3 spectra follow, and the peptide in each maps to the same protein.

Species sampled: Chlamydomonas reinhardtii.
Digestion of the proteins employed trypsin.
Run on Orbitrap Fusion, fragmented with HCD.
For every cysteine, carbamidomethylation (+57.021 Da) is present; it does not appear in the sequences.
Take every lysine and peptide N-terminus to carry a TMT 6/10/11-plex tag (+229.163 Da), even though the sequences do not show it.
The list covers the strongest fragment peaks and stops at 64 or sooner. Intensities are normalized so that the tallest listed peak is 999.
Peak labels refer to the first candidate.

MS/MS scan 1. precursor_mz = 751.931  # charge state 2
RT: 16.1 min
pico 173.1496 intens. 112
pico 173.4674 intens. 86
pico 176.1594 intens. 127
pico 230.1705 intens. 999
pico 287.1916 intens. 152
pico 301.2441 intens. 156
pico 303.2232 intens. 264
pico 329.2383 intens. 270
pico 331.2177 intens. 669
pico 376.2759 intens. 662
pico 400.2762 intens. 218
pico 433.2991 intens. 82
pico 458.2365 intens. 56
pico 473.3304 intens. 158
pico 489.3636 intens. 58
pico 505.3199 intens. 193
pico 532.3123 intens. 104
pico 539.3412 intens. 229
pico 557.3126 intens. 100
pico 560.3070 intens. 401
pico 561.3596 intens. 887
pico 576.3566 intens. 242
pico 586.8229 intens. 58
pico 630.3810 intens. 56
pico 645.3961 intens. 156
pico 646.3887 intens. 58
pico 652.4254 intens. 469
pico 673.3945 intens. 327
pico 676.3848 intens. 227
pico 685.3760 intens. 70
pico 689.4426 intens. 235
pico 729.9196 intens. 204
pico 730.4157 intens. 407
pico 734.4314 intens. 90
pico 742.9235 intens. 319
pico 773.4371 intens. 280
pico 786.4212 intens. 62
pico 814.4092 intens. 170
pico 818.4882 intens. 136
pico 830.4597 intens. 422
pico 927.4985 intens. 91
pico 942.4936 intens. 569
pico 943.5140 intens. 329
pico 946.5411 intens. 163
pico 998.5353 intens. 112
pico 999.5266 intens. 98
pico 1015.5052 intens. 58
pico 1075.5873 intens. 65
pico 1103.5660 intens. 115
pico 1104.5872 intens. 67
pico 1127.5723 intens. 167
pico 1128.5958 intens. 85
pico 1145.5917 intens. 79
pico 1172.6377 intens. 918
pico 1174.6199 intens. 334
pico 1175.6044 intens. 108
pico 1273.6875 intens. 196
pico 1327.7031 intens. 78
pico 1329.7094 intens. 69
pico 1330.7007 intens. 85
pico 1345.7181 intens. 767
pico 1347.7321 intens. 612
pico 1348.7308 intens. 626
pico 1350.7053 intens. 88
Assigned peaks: whole tag 230.17; a1 303.22; b1 331.22; y1 376.28; a2 400.28; y2 505.32; b3 557.31; y3 576.36; y8++ 586.82; b4 685.38; y4 689.44; prec-H2O++ 742.92; a5 786.42; b5 814.41; y5 818.49; b6 927.50; y6 946.54; b7 998.54; y7 1075.59; b8 1127.57; y8 1172.64
Interpretation: TPEQELAEK - almost certain, 99%

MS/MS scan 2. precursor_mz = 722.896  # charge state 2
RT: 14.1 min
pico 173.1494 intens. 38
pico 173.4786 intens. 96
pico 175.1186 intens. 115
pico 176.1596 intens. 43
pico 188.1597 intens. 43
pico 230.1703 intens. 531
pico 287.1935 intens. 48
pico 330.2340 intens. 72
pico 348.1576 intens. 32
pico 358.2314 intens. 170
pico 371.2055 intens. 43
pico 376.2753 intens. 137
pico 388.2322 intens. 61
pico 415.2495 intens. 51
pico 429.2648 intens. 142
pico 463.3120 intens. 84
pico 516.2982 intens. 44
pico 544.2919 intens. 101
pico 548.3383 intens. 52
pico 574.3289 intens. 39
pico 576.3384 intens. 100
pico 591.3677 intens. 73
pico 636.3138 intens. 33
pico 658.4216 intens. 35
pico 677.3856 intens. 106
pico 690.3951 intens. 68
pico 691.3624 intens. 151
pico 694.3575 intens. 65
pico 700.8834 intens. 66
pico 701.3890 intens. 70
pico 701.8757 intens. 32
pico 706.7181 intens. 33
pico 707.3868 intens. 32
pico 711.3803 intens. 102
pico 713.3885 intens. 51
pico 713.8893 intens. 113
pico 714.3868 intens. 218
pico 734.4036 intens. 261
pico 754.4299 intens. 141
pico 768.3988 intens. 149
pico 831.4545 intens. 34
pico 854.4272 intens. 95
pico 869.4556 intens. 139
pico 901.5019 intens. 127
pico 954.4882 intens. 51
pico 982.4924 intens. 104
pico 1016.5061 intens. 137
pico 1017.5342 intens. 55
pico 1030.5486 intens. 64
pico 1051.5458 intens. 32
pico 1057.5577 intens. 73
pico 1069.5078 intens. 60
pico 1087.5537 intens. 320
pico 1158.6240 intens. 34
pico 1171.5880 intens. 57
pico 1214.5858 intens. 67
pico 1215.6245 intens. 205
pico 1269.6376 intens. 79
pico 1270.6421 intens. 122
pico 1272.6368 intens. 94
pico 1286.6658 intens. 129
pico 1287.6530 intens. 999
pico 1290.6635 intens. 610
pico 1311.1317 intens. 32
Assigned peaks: y1 175.12; whole tag 230.17; a1 330.23; b1 358.23; y3-NH3 371.21; y3 388.23; b2 429.26; a3 548.34; b3 576.34; b4 677.39; y6-NH3 694.36; y6 711.38; prec-H2O++ 713.89; prec-NH3++ 714.39; b5 734.40; y7 768.40; b6 831.45; y8 869.46; y9 1016.51; b8 1057.56; y10 1087.55; b9 1171.59; b10 1270.64
Interpretation: QAFTGPPENVR - highly likely, 90%

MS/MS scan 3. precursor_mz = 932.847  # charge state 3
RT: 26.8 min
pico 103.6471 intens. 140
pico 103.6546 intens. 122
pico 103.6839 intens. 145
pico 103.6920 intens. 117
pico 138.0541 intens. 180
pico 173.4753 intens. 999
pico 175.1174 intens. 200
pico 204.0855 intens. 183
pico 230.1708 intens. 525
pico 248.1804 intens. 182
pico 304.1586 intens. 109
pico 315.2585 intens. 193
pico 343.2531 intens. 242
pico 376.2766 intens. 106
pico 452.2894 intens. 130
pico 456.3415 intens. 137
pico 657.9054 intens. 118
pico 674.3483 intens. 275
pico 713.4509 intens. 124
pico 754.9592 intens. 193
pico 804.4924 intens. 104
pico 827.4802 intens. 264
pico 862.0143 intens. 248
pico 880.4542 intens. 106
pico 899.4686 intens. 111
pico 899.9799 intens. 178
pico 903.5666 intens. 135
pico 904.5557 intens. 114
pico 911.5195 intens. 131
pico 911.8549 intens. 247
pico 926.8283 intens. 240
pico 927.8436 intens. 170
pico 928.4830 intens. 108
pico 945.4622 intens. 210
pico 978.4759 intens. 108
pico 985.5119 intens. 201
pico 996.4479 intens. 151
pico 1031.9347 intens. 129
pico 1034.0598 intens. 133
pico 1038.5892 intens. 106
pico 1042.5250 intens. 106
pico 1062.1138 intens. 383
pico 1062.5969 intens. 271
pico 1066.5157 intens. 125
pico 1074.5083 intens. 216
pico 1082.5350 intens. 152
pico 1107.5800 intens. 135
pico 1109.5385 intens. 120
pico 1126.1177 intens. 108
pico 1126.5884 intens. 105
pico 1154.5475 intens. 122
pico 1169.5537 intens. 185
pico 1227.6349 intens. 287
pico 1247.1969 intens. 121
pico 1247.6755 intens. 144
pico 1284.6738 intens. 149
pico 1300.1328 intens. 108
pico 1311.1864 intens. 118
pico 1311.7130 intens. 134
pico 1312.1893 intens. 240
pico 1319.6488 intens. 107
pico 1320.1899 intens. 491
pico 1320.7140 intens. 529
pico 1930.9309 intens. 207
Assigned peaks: y1 175.12; whole tag 230.17; y2 304.16; a1 315.26; b1 343.25; b2 456.34; y5 674.35; b4 713.45; b9++ 754.96; b10++ 804.49; b5 827.48; b11++ 862.01; prec-H2O+++ 926.83; y14-NH3++ 928.48; y8 945.46; y15++ 985.51; b7 1038.59; y16++ 1042.53; y9 1074.51; b16++ 1126.12; y19++ 1227.63; b18++ 1247.20; b19++ 1311.71
Interpretation: ILQENPNLKVDEGVDQLEER - almost certain, 99%

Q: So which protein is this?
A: Eukaryotic translation initiation factor 3 subunit C (CHLRE_04g217550v5, A0A2K3DTD5).

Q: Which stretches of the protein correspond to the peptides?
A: ILQENPNLKVDEGVDQLEER (326-345), TPEQELAEK (608-616), QAFTGPPENVR (673-683).

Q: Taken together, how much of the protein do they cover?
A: 3% of the protein: 40 of 1198 residues.